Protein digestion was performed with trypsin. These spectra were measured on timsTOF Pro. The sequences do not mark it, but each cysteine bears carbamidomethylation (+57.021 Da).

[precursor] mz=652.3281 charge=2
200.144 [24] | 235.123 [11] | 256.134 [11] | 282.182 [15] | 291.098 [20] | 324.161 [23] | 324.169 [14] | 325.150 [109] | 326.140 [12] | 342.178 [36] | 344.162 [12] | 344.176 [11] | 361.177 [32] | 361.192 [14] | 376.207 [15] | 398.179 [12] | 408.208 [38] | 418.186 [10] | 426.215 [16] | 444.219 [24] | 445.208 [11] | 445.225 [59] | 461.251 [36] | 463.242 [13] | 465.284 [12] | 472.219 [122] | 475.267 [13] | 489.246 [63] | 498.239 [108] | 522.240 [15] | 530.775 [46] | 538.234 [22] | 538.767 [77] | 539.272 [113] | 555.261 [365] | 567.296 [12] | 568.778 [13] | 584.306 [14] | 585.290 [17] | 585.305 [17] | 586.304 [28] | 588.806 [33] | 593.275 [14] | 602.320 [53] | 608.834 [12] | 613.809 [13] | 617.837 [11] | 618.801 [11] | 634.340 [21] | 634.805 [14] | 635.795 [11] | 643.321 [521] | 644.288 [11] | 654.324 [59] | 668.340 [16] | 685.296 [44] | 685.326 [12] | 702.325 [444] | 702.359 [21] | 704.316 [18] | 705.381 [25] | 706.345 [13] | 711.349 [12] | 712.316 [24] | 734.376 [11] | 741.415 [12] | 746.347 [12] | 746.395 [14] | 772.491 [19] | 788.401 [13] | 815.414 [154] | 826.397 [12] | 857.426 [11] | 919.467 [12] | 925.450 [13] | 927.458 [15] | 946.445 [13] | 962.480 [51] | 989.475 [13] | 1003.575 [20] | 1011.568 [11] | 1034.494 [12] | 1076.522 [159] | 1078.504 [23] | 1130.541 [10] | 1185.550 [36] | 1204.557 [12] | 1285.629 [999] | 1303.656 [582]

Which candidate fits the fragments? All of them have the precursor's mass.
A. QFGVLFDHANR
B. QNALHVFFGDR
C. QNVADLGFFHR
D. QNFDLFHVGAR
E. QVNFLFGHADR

QVNFLFGHADR, listed as E. b and y ions with a match: 0 for A, 0 for B, 2 for C, 0 for D and 12 for E.

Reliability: 0.99
Labelled peaks: 324.169 [b3-H2O], 325.150 [b3-NH3], 342.178 [b3], 344.162 [y3-NH3], 361.177 [y3], 408.208 [y7++], 461.251 [a4], 463.242 [b8-H2O++], 472.219 [b4-NH3], 489.246 [b4], 498.239 [y4], 538.234 [y5-NH3], 538.767 [y9++], 555.261 [y5], 585.305 [b5-NH3], 602.320 [b5], 643.321 [parent-H2O++], 685.296 [y6-NH3], 702.325 [y6], 788.401 [b7-H2O], 815.414 [y7], 925.450 [b8-H2O], 962.480 [y8], 1076.522 [y9], 1303.656 [parent]